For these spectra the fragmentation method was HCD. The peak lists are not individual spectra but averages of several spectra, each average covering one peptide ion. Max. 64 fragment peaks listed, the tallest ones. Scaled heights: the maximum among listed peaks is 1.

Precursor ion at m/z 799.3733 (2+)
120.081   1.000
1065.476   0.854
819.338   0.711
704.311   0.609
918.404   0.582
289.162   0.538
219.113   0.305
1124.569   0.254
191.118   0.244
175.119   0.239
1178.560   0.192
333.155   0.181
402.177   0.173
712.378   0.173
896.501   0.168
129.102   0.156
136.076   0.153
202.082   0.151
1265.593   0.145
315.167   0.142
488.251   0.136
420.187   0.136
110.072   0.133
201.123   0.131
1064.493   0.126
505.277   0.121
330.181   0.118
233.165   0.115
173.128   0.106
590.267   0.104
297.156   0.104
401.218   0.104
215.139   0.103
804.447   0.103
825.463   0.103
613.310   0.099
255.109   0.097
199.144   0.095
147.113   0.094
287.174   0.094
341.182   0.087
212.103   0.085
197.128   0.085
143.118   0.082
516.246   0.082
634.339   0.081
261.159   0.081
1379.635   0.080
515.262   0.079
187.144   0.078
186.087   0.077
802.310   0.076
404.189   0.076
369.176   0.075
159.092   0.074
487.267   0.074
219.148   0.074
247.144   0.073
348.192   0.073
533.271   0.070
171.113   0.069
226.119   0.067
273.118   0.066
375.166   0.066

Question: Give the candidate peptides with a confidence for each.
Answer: FANSLFVN(deam)NWDNR - fairly confident, 95%

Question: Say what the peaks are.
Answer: 120.081: imm. F, 1065.476: y8, 819.338: y6, 704.311: y5, 918.404: y7, 289.162: y2, 219.113: b2, 191.118: a2, 175.119: y1, 1178.560: y9, 333.155: b3, 402.177: b4-18, 202.082: int(NS), 1265.593: y10, 315.167: int(NSL), 420.187: b4, 201.123: int(SL), 505.277: a5, 330.181: int(SLF-18), 233.165: int(LF-28), 173.128: int(SL-28), 590.267: y4, 297.156: int(NSL-18), 255.109: int(ANS-18), 516.246: b5-17, 261.159: int(LF), 1379.635: y11, 515.262: b5-18, 186.087: int(AN), 802.310: y6-17, 404.189: y3, 159.092: imm. W, 219.148: int(FV-28), 247.144: int(FV), 348.192: int(SLF), 533.271: b5, 273.118: int(ANS)

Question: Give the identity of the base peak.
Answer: The identity of the m/z 120.081 peak is imm. F: the immonium ion of phenylalanine.